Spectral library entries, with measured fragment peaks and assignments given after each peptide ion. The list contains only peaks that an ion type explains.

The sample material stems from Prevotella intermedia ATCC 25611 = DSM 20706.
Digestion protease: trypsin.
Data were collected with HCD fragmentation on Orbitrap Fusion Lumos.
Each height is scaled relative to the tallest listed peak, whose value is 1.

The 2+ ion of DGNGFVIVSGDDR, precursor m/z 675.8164
mass_to_charge:120.080 ab:0.171 id:imm. F
mass_to_charge:145.060 ab:0.039 id:a2
mass_to_charge:158.093 ab:0.031 id:y1-NH3
mass_to_charge:172.071 ab:0.044 id:internal GN
mass_to_charge:173.055 ab:0.046 id:b2
mass_to_charge:175.118 ab:0.245 id:y1
mass_to_charge:287.099 ab:0.046 id:b3
mass_to_charge:290.146 ab:0.279 id:y2
mass_to_charge:304.164 ab:0.048 id:internal GFV
mass_to_charge:319.141 ab:0.050 id:internal NGF
mass_to_charge:326.109 ab:0.066 id:b4-H2O
mass_to_charge:344.119 ab:0.163 id:b4
mass_to_charge:462.193 ab:0.119 id:y4
mass_to_charge:473.178 ab:0.065 id:b5-H2O
mass_to_charge:474.162 ab:0.160 id:b5-NH3
mass_to_charge:491.187 ab:0.099 id:b5
mass_to_charge:549.225 ab:0.399 id:y5
mass_to_charge:572.247 ab:0.052 id:b6-H2O
mass_to_charge:573.232 ab:0.110 id:b6-NH3
mass_to_charge:590.257 ab:0.050 id:b6
mass_to_charge:648.294 ab:0.625 id:y6
mass_to_charge:761.378 ab:1.000 id:y7
mass_to_charge:860.446 ab:0.750 id:y8
mass_to_charge:1007.514 ab:0.158 id:y9
mass_to_charge:1064.537 ab:0.183 id:y10
Assignment confidence: secure